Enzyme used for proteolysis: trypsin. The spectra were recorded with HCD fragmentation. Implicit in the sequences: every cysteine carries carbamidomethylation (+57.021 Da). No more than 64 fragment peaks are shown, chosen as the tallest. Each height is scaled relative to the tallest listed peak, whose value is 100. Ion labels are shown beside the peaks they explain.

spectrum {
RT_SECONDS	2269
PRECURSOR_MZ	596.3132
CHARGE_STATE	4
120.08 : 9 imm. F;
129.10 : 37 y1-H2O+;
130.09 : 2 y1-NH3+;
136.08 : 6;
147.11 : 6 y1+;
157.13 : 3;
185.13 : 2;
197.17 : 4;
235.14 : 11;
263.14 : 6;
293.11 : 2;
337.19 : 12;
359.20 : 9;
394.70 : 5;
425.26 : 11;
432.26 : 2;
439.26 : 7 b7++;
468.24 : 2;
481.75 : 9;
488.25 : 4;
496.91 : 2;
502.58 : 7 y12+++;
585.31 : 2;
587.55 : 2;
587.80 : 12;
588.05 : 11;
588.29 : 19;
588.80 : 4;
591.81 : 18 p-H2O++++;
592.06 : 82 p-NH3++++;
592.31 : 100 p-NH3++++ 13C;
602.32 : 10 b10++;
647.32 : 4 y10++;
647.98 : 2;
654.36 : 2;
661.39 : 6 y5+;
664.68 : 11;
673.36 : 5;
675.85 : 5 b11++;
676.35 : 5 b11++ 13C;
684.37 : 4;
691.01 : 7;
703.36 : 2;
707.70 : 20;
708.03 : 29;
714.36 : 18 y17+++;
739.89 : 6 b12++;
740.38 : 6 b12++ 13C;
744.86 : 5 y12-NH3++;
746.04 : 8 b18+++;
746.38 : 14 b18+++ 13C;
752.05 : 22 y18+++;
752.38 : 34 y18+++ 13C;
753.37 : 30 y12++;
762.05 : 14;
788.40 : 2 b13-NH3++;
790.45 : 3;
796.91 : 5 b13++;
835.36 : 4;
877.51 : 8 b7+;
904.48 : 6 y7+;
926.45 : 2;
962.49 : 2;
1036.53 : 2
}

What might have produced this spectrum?
KLALQWHPDNFQNEEEKKK
Estimated probability: 0.99